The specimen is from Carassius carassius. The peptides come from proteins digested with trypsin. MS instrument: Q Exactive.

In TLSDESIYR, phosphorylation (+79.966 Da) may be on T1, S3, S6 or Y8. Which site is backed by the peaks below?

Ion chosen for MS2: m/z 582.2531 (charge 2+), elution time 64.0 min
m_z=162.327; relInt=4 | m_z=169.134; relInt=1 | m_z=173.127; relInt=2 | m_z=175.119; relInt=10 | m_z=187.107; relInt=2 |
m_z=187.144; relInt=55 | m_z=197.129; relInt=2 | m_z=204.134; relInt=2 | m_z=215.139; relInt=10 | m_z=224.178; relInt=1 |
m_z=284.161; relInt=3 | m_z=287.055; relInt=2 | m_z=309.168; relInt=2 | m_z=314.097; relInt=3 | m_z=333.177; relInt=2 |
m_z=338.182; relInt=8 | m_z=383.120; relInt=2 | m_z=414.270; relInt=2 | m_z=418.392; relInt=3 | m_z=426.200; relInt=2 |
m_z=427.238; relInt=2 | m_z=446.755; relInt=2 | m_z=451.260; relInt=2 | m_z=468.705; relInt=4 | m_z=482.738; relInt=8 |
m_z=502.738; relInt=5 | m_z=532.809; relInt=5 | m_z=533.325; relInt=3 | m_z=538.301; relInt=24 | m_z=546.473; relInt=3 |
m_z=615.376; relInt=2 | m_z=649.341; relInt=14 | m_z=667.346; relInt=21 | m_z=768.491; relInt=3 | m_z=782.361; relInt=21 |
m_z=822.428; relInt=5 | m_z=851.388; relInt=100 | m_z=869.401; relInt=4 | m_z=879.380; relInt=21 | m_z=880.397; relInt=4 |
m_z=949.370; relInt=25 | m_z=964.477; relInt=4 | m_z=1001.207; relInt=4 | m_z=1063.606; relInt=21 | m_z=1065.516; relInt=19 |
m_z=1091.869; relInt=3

TLS(ph)DESIYR, with S3 as the site. b2 at 215.139 and y7 at 949.370 will fit S3 but will not fit T1. The evidence from y4 at 538.301, y5 at 667.346 and y6 at 782.361 fits S3 and not S6. The modification must be on S3, not on Y8, to fit y4 at 538.301, y5 at 667.346 and y6 at 782.361.

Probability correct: 0.99
Assignments: {"y1": 175.119, "a2": 187.144, "b2-H2O": 197.129, "b2": 215.139, "b3-H3PO4": 284.161, "y2": 338.182, "y7-H3PO4^2": 426.200, "y3": 451.260, "y8-H3PO4^2": 482.738, "y4": 538.301, "y5-H2O": 649.341, "y5": 667.346, "y6": 782.361, "y7-H3PO4": 851.388, "y7": 949.370, "y8-H3PO4": 964.477}